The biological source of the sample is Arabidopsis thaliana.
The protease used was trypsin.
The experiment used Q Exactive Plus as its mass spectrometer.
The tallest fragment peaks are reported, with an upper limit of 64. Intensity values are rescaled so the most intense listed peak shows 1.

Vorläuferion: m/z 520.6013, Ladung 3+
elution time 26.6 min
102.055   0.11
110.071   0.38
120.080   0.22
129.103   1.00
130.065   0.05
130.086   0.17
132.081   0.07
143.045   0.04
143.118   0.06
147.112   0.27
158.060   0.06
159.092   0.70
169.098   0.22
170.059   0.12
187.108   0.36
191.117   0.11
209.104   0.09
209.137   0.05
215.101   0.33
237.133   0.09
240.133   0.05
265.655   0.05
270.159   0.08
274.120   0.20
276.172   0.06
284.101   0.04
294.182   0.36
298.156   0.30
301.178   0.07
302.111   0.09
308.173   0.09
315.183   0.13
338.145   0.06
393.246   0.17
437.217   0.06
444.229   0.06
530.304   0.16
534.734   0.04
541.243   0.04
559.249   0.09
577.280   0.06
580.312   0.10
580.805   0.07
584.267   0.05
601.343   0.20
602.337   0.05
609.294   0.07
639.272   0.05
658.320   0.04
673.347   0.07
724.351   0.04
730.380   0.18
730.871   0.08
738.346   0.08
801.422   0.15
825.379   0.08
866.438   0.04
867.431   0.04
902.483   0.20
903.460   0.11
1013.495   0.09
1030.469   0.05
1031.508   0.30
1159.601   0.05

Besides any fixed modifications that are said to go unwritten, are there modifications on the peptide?
No, none to report.

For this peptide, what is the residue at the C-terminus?
K, lysine.

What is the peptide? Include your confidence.
VDWKETAEAHVFK
Conf.: firm
Alternatives: nothing close

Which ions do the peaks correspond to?
102.055,immonium E
110.071,immonium H
120.080,immonium F
129.103,y(1)-H2O
130.086,y(1)-NH3
147.112,y(1)
159.092,immonium W
187.108,a(2)
209.104,int(AH)
209.137,int(HV-CO)
215.101,b(2)
237.133,int(HV)
265.655,y(4)^2
294.182,y(2)
301.178,y(5)^2
302.111,int(DW)
338.145,int(EAH)
393.246,y(3)
530.304,y(4)
559.249,int(DWKE)
580.312,y(10)^2
584.267,b(10)^2
601.343,y(5)
658.320,b(5)
673.347,y(11)^2
730.380,y(6)
730.871,y(12)^2
801.422,y(7)
902.483,y(8)
1013.495,y(9)-H2O
1030.469,b(9)
1031.508,y(9)
1159.601,y(10)

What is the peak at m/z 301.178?
m/z 301.178 = y(5)^2; the last 5 residues (AHVFK), charge 2+.